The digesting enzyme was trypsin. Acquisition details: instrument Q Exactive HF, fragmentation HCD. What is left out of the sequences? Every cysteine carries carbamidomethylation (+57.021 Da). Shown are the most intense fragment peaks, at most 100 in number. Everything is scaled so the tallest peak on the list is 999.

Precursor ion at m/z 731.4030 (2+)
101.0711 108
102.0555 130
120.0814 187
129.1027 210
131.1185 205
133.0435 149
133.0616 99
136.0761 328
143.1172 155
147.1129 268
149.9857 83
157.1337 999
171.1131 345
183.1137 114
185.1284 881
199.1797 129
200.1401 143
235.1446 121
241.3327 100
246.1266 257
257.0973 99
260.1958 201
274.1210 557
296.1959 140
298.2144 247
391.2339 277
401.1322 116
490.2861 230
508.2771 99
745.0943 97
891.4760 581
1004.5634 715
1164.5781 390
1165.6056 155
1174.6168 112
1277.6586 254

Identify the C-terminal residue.
K (lysine).

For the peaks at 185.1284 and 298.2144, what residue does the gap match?
Peak-to-peak difference 113.0860; matches leucine or isoleucine (L/I), residue mass 113.0841.

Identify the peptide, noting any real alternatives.
AILCLSNSITELK (99%)

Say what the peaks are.
102.0555	imm E
129.1027	y1-18
133.0435	imm C(cam)
147.1129	y1
157.1337	a2
185.1284	b2
246.1266	int. LC-28
260.1958	y2
274.1210	int. LC
298.2144	b3
490.2861	y4
891.4760	y8
1004.5634	y9
1164.5781	y10
1277.6586	y11